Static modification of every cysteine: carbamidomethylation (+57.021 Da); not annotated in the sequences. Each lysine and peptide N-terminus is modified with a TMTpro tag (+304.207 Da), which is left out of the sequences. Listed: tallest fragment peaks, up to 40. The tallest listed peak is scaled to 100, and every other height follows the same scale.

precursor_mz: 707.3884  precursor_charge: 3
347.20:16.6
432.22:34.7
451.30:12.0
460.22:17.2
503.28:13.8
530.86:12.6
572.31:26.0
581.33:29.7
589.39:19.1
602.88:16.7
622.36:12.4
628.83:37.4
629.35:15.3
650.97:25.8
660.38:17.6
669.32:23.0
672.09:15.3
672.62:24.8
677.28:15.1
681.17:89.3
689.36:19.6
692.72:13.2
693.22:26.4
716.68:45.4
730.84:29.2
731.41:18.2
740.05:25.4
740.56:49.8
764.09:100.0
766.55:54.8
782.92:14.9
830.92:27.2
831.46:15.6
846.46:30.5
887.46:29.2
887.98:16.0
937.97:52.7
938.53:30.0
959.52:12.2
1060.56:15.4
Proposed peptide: TDTPLDLTLDAAELTAR [99%]
Calculated monoisotopic mass: 2119.1333 Da
Matched intensity: 43%
Bonds covered: 10 of 16
Protein match: Succinyl-diaminopimelate desuccinylase (KY5_5245, A0A291QFM9)
Measured neutral mass: 2119.143 Da
Order not shown by the fragments: T1-T3, P4-L7, A16-R17
Fragment ions: y3 = 347.20, y4 = 460.22, b2-H2O = 503.28, y10(2+) = 530.86, y5-NH3 or b8-H2O(2+) = 572.31, b8(2+) = 581.33, y5 = 589.39, b3 = 622.36, b9-H2O(2+) = 628.83, y6 = 660.38, b11(2+) = 730.84, y7 = 731.41, b12(2+) = 766.55, b13(2+) = 830.92, y8 = 846.46, b14(2+) = 887.46, b15(2+) = 937.97, y9 = 959.52, y10 or b7 = 1060.56

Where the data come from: Sample organism: Streptomyces formicae. Sample conditions: material: whole-cell biomass; medium: SFM agar; time: 5 days growth. The sample was digested using trypsin. Instrument: Orbitrap Eclipse (fragmentation by CID). Expect fragment mass errors of up to 0.5 m/z.